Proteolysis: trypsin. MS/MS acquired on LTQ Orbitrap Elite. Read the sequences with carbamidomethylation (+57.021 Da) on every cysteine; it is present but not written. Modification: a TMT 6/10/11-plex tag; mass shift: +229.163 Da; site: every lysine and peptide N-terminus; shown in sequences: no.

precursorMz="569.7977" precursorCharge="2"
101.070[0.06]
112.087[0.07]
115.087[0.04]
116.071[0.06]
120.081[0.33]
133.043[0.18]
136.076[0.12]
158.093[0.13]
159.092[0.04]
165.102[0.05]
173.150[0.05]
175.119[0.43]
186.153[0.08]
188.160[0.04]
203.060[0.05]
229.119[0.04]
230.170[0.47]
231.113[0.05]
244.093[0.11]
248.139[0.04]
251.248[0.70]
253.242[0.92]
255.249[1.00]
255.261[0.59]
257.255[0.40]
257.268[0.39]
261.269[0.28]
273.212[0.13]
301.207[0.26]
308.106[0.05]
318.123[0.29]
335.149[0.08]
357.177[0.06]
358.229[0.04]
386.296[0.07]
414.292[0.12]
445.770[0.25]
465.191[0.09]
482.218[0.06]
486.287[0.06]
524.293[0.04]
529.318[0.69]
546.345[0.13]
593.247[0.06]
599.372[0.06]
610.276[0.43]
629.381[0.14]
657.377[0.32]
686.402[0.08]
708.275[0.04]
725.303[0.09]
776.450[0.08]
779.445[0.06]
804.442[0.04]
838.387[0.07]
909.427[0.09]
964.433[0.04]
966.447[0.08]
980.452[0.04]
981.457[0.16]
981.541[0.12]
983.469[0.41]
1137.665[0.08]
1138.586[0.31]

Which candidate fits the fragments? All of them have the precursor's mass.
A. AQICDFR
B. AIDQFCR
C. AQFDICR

The answer is B. Ion types: b and y; matched: 3 for A, 11 for B and 5 for C.

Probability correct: 0.99
Fragment matches:
- immonium Q, 101.070
- immonium R-NH3, 112.087
- immonium F, 120.081
- immonium C(cam), 133.043
- y(1)-NH3, 158.093
- y(1), 175.119
- whole tag, 230.170
- a(1), 273.212
- b(1), 301.207
- y(2)-NH3, 318.123
- y(2), 335.149
- internal IDQ, 357.177
- a(2), 386.296
- b(2), 414.292
- y(3)-NH3, 465.191
- y(3), 482.218
- b(3), 529.318
- y(4)-NH3, 593.247
- y(4), 610.276
- a(4), 629.381
- b(4), 657.377
- y(5)-NH3, 708.275
- y(5), 725.303
- a(5), 776.450
- b(5), 804.442
- y(6), 838.387
- prec, 1138.586
Further peaks fit a co-eluting peptide: QAGLSYIR (2+, m/z 568.84): b(3) 486.287, b(4) 599.372, b(5) 686.402, y(7) 779.445